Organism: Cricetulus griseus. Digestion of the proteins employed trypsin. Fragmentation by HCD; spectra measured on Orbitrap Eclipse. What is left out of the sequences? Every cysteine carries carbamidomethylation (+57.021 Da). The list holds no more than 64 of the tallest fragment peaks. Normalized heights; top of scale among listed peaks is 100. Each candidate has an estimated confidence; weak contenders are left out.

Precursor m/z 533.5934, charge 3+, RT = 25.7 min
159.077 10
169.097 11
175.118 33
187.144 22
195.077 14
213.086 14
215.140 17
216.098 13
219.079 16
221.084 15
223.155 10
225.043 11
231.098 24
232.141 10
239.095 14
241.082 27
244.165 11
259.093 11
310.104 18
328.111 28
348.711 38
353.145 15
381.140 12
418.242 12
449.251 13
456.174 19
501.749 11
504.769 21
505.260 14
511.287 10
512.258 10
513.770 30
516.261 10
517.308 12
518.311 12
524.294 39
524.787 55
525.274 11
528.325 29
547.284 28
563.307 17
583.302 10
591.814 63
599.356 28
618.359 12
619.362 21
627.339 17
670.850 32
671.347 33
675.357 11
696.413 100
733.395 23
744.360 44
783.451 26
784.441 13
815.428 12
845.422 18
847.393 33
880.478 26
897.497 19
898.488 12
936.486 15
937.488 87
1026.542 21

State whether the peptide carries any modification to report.
No, none.

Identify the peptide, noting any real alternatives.
  EESAGVENSPAGARPK (prob. 0.99)

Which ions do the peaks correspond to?
696.41 is y7; 591.81 is y12(2+); 348.71 is y7(2+); 671.35 is y14(2+) iso1; 670.85 is y14(2+); 513.77 is y10(2+); 528.33 is y5; 599.36 is y6; 328.11 is b3-H2O; 241.08 is b2-H2O; 880.48 is y9-NH3; 783.45 is y8; 231.10 is a2; 504.77 is y10-H2O(2+); 1026.54 is y10; 456.17 is b5-H2O; 897.50 is y9; 627.34 is y13(2+); 563.31 is y11(2+); 505.26 is y10-NH3(2+); 216.10 is internal SAG; 449.25 is y9(2+); 244.17 is y2; 259.09 is b2; 169.10 is internal PA; 583.30 is y12-NH3(2+); 159.08 is internal SA